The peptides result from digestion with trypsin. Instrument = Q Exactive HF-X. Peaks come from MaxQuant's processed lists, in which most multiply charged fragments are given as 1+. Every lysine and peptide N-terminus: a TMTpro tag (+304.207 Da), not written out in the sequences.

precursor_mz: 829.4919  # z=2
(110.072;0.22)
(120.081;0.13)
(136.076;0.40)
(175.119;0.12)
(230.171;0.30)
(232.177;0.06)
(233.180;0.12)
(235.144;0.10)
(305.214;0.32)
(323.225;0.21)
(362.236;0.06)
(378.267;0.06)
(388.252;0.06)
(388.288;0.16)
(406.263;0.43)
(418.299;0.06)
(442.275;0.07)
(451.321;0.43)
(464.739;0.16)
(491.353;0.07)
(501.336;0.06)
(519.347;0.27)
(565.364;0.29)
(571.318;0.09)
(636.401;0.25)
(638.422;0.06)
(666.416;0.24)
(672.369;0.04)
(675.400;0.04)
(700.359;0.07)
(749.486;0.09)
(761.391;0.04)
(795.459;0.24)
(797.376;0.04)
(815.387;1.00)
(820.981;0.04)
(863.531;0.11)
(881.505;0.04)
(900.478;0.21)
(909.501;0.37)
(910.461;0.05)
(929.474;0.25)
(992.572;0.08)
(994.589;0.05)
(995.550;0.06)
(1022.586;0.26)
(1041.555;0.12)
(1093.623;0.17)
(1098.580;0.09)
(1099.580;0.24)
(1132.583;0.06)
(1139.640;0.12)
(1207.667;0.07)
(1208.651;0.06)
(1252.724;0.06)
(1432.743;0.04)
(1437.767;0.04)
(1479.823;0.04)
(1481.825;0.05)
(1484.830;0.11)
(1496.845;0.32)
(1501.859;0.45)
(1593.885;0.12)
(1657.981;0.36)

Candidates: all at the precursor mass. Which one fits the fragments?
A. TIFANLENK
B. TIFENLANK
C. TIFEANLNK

Choice B (TIFENLANK).

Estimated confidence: confident, 99%
Ions assigned:
  451.321 y1 +K
  565.364 y2 +N
  636.401 y3 +A
  749.486 y4 +L
  863.531 y5 +N
  992.572 y6 +E
  1139.640 y7 +F
  1252.724 y8 +I
  406.263 b1 +T
  519.347 b2 +I
  666.416 b3 +F
  795.459 b4 +E
  909.501 b5 +N
  1022.586 b6 +L
  1093.623 b7 +A
  1207.667 b8 +N
  501.336 b2-H2O
  378.267 a1
  491.353 a2
  638.422 a3
  881.505 a5
  994.589 a6
  820.981 p-NH3 2+
  1657.981 p
  120.081 imm(F)
  305.214 intact tag